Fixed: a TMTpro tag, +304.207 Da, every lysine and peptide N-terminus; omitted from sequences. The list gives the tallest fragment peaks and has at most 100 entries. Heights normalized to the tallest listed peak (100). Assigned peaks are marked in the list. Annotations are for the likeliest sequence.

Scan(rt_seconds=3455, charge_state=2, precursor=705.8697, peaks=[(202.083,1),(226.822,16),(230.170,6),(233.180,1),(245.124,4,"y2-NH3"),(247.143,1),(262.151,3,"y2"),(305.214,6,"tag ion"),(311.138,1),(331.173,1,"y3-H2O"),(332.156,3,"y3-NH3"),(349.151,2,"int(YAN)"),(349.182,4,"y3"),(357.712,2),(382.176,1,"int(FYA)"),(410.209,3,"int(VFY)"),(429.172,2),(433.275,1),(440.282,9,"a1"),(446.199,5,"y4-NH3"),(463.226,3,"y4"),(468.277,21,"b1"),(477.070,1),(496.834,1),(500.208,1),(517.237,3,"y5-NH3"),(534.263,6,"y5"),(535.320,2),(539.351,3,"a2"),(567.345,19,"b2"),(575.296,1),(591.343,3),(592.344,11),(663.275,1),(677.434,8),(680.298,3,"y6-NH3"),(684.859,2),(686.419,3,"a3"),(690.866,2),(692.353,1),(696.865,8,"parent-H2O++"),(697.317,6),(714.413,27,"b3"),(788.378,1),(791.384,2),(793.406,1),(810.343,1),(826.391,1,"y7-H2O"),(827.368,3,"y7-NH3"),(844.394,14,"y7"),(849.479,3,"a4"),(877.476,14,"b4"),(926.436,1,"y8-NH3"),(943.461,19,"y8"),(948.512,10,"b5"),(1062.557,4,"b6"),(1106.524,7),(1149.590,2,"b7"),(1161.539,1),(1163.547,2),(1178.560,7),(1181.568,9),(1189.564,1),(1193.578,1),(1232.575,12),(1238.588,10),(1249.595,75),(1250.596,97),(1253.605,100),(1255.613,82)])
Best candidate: YVFYANSSR
Match probability: 0.99
Also possible: nothing close
Elemental formula: C59[13C]7H96N14[15N]2O18 | Precursor mass error: -1.1 ppm | Bond coverage: 7 of 8 | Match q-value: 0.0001 | From protein: ABC-type Dipeptide transport protein, periplasmic (dppA, Q6MQU9) | Residues: 510-518 | Protein's organism: Bdellovibrio bacteriovorus | Precursor neutral mass: 1409.725 Da | Order not fixed by the main ion series: S8-R9

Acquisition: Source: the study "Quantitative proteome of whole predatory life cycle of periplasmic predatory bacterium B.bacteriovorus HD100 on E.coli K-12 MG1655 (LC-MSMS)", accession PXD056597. The sample was prepared from Bdellovibrio bacteriovorus HD100. The sample: strain: HD100 and K-12 MG1655; material: cell pellet; genotype: wild type; medium: Ca/HEPES buffer. Proteins were digested with trypsin. Mass spectrometer used: Orbitrap Fusion Lumos.